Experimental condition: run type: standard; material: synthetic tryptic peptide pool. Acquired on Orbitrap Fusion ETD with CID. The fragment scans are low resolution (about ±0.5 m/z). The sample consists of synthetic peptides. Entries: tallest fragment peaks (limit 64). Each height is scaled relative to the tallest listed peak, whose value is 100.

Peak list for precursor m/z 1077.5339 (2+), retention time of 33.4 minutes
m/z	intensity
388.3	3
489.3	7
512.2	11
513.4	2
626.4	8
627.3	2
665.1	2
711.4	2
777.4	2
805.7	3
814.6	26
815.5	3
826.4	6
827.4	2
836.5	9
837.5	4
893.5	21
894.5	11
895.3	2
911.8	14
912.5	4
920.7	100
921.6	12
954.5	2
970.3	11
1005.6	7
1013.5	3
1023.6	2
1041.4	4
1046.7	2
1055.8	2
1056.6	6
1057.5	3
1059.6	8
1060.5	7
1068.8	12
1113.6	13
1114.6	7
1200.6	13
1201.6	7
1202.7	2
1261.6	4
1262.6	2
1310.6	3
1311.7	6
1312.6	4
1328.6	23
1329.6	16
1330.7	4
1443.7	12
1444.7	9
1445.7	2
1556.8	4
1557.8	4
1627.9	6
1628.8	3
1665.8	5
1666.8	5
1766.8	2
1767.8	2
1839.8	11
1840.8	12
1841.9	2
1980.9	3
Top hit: SGAVPDALDQSGYGPLHTAAAR, probability 99%
Chemical formula: C92H144N28O32; Calculated mass: 2153.0501 Da; Intensity explained: 86%; Observed mass: 2153.053 Da
Peak assignments: y4 at 388.3 | y5 at 489.3 | y6 at 626.4 | y6 M+1 at 627.3 | b8 at 711.4 | y16 2+ at 814.6 | b9 at 826.4 | b9 M+1 at 827.4 | y8 at 836.5 | y8 M+1 at 837.5 | y9 at 893.5 | y9 M+1 at 894.5 | y18-H2O 2+ at 911.8 | y18 2+ at 920.7 | b10 at 954.5 | y19 2+ at 970.3 | y20 2+ at 1005.6 | a11 at 1013.5 | b11-H2O at 1023.6 | b11 at 1041.4 | y10 at 1056.6 | y10 M+1 at 1057.5 | prec-H2O 2+ at 1068.8 | y11 at 1113.6 | y11 M+1 at 1114.6 | y12 at 1200.6 | y12 M+1 at 1201.6 | b13 at 1261.6 | b13 M+1 at 1262.6 | y13-H2O at 1310.6 | y13-NH3 at 1311.7 | y13-NH3 M+1 at 1312.6 | y13 at 1328.6 | y13 M+1 at 1329.6 | y14 at 1443.7 | y14 M+1 at 1444.7 | y15 at 1556.8 | y15 M+1 at 1557.8 | y16 at 1627.9 | y16 M+1 at 1628.8 | b17 at 1665.8 | b17 M+1 at 1666.8 | b18 at 1766.8 | b18 M+1 at 1767.8 | y18 at 1839.8 | y18 M+1 at 1840.8